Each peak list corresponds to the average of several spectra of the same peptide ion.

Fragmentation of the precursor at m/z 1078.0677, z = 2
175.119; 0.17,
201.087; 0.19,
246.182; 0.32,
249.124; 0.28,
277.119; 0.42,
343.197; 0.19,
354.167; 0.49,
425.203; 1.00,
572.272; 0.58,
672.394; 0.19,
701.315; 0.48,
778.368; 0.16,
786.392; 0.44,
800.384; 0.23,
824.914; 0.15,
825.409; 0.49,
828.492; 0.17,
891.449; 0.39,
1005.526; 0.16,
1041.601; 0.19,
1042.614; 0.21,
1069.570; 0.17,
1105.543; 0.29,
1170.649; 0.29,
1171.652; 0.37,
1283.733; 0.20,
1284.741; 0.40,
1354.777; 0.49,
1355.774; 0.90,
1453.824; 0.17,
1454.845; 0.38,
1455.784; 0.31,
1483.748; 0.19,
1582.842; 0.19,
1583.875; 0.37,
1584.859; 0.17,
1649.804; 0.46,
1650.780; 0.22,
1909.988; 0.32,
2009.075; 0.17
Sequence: E[-18.0106]LEAFEVALEN[+0.9840]VRPTVEVK
Reliability: 99%
PTMs: cyclisation to pyroglutamate on E1 and deamidation on N11
Chemical formula: C97H155N23O32
Theoretical neutral mass: 2154.1209 Da
Protein: Small ribosomal subunit protein uS7 (rpsG, P02359)
Protein positions: 58-76
Order taken from the database: E1-E3, N11-V12, P14-E17, V18-K19
Marked peaks: EA internal at 201.087; y2 at 246.182; FE-CO internal at 249.124; FE internal at 277.119; b3 at 354.167; b4 at 425.203; b5 at 572.272; y6 at 672.394; b6 at 701.315; b7 at 800.384; y7 at 828.492; y9 at 1042.614; precursor-NH3++ at 1069.570; y10 at 1171.652; y11 at 1284.741; y12 at 1355.774; y13 at 1454.845; b13 at 1483.748; y14 at 1583.875; y14 iso1 at 1584.859; b17 at 1909.988

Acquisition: Species sampled: Escherichia coli. The fragments were produced by HCD.